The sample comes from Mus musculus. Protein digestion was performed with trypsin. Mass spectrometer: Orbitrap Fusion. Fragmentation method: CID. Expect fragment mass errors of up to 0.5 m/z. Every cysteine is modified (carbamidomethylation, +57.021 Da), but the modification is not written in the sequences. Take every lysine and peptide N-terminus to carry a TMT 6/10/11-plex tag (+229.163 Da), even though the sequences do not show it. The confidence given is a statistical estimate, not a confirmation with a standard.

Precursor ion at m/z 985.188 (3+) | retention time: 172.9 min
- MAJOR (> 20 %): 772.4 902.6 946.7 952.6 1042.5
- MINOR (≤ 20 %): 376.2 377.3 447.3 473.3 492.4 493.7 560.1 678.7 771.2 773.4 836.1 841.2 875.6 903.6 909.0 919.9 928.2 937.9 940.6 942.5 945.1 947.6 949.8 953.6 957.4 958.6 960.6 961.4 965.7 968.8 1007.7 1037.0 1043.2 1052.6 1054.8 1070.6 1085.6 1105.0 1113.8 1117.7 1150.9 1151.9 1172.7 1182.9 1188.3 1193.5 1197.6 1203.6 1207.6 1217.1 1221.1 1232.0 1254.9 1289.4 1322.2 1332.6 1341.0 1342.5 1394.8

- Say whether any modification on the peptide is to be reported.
  Yes, specifically phosphorylation on S15.

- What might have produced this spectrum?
  FDWGPAPPTTFKPNS[+79.9663]PDLAK
Estimated probability: 0.95

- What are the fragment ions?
  y2 (447.3), y5 (772.4), y8 (1150.9), y18 2+ (1232.0), y19 2+ (1289.4), b2 (492.4), b12 2+ (902.6), y18-H3PO4 2+ (1182.9), b15-H3PO4 2+ (1042.5), y8-H3PO4 or y15-H2O 2+ (1052.6), precursor-H3PO4 3+ (952.6), y5 isotope (773.4), y8 isotope (1151.9)

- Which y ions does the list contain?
  y2, y5, y8, y18 and y19.